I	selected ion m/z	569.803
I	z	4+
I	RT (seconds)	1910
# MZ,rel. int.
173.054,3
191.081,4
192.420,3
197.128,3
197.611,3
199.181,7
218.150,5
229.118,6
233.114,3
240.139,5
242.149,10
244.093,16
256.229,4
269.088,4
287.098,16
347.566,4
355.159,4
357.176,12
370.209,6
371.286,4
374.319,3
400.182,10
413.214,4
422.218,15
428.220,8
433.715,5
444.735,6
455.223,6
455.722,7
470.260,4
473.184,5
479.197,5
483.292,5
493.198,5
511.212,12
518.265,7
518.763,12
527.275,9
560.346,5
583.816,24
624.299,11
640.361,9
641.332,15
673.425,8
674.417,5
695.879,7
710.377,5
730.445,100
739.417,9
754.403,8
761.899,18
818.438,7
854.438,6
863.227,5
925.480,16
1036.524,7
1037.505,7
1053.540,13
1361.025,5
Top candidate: DGNLQIIDQLIQADDRIHAK
Assignment confidence: firm
Elemental formula: C97H162N30O33 | Theoretical neutral mass: 2275.1921 Da | Matched intensity: 54% | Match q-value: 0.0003
Interpreted peaks: 218.150 is y2 +AK, 739.417 is y6, 370.209 is y6^2+, 854.438 is y7 +D, 925.480 is y8 +A, 1053.540 is y9 +Q, 527.275 is y9^2+, 583.816 is y10^2+ +I, 640.361 is y11^2+ +L, 761.899 is y13^2+ +DQ, 818.438 is y14^2+ +I, 173.054 is b2 +DG, 287.098 is b3 +N, 400.182 is b4 +L, 641.332 is b6 +QI, 754.403 is b7 +I, 1036.524 is y9-NH3, 518.265 is y9-H2O^2+, 518.763 is y9-NH3^2+, 695.879 is y12-NH3^2+, 269.088 is b3-H2O, 511.212 is b5-NH3, 624.299 is b6-NH3, 229.118 is int ID, 242.149 is int LQ, 244.093 is int DQ, 357.176 is int IDQ, 413.214 is int GNLQ, 470.260 is int QIID, 483.292 is int QLIQ

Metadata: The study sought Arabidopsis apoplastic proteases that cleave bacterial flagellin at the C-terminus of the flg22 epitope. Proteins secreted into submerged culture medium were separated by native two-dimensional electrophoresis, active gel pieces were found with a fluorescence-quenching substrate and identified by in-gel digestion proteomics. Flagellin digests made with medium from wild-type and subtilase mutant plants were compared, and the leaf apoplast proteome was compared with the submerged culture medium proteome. Sample conditions: organism: Arabidopsis thaliana; strain: Columbia; material: native 2D gel piece of submerged culture medium; genotype: wild type; medium: B5 liquid medium with 1% sucrose; extract: in-gel Lys-C/trypsin digest. The digesting enzyme was trypsin. How were the spectra acquired? On Q Exactive, using HCD.